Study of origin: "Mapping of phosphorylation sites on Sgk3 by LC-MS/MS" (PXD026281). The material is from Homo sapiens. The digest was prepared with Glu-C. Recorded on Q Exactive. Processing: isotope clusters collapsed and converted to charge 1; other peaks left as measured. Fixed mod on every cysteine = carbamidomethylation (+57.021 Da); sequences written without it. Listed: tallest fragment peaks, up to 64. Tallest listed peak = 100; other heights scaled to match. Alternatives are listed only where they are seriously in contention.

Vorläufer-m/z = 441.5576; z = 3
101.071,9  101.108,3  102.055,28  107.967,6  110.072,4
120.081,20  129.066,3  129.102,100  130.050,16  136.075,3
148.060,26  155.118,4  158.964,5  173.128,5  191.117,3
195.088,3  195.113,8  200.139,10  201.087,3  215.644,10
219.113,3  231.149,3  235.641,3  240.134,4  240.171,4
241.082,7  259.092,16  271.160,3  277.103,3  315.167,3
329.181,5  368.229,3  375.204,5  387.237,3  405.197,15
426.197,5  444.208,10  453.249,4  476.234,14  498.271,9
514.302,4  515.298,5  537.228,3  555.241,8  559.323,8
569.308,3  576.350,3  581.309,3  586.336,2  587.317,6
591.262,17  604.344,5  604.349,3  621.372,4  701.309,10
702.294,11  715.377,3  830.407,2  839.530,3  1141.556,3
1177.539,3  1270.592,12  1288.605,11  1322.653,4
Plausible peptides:
- KKFAEQDAKEE | secure, 99%
Modified residues: none
Formula: C57H91N15O21
Theoretical neutral mass: 1321.6514 Da
Explained intensity: 68%
Cleavages seen: 7 of 10
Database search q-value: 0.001
From protein: Peptidyl-prolyl cis-trans isomerase FKBP5 (FKBP5, Q13451)
Location: 414-424
Residues the ladder does not order: F3-E5
Identified fragments:
101.071,9[immonium Q]  101.108,3[a(1)]  102.055,28[immonium E]  107.967,6[?]  110.072,4[?]
120.081,20[immonium F]  129.066,3[?]  129.102,100[b(2)^2]  130.050,16[y(1)-H2O]  136.075,3[?]
148.060,26[y(1)]  155.118,4[?]  158.964,5[?]  173.128,5[?]  191.117,3[internal FA-CO]
195.088,3[?]  195.113,8[?]  200.139,10[internal AK]  201.087,3[internal AE]  215.644,10[?]
219.113,3[internal FA]  231.149,3[?]  235.641,3[?]  240.134,4[?]  240.171,4[b(2)-NH3]
241.082,7[?]  259.092,16[y(2)-H2O]  271.160,3[?]  277.103,3[y(2)]  315.167,3[internal DAK]
329.181,5[internal AKE]  368.229,3[?]  375.204,5[?]  387.237,3[b(3)-NH3]  405.197,15[y(3)]
426.197,5[?]  444.208,10[internal DAKE]  453.249,4[?]  476.234,14[y(4)]  498.271,9[?]
514.302,4[?]  515.298,5[?]  537.228,3[?]  555.241,8[?]  559.323,8[?]
569.308,3[?]  576.350,3[a(5)]  581.309,3[?]  586.336,2[b(5)-H2O]  587.317,6[b(5)-NH3]
591.262,17[y(5)]  604.344,5[b(5)]  604.349,3[?]  621.372,4[?]  701.309,10[y(6)-H2O]
702.294,11[y(6)-NH3]  715.377,3[b(6)-NH3]  830.407,2[b(7)-NH3]  839.530,3[?]  1141.556,3[?]
1177.539,3[y(10)-NH3]  1270.592,12[?]  1288.605,11[?]  1322.653,4[precursor]